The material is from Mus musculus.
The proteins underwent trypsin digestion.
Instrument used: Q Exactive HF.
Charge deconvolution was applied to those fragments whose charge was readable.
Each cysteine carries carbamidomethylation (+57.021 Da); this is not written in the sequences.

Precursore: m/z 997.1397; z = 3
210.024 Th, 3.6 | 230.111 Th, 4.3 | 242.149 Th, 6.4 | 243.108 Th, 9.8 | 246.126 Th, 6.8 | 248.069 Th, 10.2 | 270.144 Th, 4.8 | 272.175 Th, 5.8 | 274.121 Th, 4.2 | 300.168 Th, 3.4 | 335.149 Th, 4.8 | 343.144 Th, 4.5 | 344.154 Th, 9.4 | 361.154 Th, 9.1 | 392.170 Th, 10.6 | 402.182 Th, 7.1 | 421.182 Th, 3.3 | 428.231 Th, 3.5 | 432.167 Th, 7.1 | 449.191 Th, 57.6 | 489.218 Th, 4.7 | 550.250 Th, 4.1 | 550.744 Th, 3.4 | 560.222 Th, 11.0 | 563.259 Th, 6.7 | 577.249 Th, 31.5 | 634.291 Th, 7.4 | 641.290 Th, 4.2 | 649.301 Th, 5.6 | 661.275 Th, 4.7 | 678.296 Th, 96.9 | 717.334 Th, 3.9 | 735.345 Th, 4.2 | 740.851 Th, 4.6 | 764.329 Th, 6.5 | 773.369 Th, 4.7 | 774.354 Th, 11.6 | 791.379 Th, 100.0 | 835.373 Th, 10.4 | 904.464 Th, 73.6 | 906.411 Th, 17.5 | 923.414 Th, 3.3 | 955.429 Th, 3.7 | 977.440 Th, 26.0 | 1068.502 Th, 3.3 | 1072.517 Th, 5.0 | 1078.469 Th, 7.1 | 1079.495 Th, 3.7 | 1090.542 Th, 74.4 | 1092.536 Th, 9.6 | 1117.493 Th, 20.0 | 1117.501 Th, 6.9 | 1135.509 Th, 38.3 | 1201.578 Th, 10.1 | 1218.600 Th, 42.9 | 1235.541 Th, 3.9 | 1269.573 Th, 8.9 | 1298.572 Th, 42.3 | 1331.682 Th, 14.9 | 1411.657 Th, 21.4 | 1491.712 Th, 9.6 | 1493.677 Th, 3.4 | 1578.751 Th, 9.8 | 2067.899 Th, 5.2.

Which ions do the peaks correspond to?
  791.379 y(7)
  678.296 y(6)
  1090.542 y(9)
  904.464 y(8)
  449.191 y(4)
  1218.600 y(10)
  1298.572 b(14)
  1135.509 b(13)
  577.249 y(5)
  977.440 b(11)
  1411.657 b(15)
  906.411 b(10)
  1331.682 y(11)
  774.354 y(7)-NH3
  560.222 y(5)-NH3
  392.170 y(3)
  835.373 b(9)
  248.069 internal SC
  1201.578 y(10)-NH3
  243.108 b(3)
  1578.751 y(13)
  1491.712 y(12)
  344.154 b(4)
  361.154 internal LSC
  402.182 internal CLQ
  432.167 y(4)-NH3
  1117.501 b(13)-H2O
  246.126 internal CL-CO
  563.259 internal PAHDAA
  764.329 b(8)
  242.149 internal LQ
  272.175 internal WL-CO
  649.301 b(7)
  335.149 y(2)
  270.144 internal ATP
  773.369 y(7)-H2O
  661.275 y(6)-NH3
  343.144 internal LSC-H2O
  230.111 internal TQ
  274.121 internal CL
  428.231 internal LQW
  300.168 internal WL
  421.182 internal PAHD

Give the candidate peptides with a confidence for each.
NGATPAHDAAATGYLSCLQWLLTQGGCR
Posterior probability: 99%

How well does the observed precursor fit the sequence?
Expected m/z 997.1396; deviation +0.1 ppm.

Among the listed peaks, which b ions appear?
b3, b4, b7, b8, b9, b10, b11, b13, b14 and b15.